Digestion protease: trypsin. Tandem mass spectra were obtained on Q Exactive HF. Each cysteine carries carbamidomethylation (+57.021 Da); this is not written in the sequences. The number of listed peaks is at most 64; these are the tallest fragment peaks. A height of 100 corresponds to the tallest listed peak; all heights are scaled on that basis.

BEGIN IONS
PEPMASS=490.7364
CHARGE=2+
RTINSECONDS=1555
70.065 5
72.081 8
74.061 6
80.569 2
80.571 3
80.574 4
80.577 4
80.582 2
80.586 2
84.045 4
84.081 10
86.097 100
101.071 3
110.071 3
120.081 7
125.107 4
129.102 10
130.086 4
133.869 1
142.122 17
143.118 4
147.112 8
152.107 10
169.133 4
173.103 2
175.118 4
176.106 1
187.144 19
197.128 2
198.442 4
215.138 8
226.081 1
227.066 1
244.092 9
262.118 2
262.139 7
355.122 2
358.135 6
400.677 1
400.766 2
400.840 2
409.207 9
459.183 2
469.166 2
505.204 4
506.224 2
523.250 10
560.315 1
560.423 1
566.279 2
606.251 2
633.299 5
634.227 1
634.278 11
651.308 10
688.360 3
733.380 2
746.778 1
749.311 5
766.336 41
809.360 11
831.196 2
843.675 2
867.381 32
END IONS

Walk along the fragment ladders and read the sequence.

The precursor's neutral mass is 979.458 Da, given m/z 490.7364 and charge 2+.

Reading the y ions from the C-terminus, with water plus a proton (19.018) as the start:
y1 147.112: +128.094 = K
y2 262.139: +115.027 = D
y3 409.207: +147.068 = F
y4 523.250: +114.043 = N
y5 651.308: +128.058 = Q
y6 766.336: +115.028 = D
y7 867.381: +101.045 = T
End of the y ladder to MH+: 113.08 = L/I

Answer: the peptide is LTDQNFDK, with calculated mass 979.461 Da. Note that the steps do not separate L from I.

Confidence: 99%
Interpreted peaks: 74.061 immonium T, 84.045 immonium Q-NH3, 84.081 immonium K-NH3, 86.097 immonium L/I, 101.071 immonium Q, 120.081 immonium F, 129.102 y(1)-H2O, 130.086 y(1)-NH3, 147.112 y(1), 187.144 a(2), 197.128 b(2)-H2O, 215.138 b(2), 244.092 internal-DQ, 262.118 internal-NF, 262.139 y(2), 358.135 internal-DQN, 409.207 y(3), 459.183 internal-TDQN, 505.204 internal-DQNF, 506.224 y(4)-NH3, 523.250 y(4), 633.299 y(5)-H2O, 634.278 y(5)-NH3, 651.308 y(5), 749.311 y(6)-NH3, 766.336 y(6), 867.381 y(7)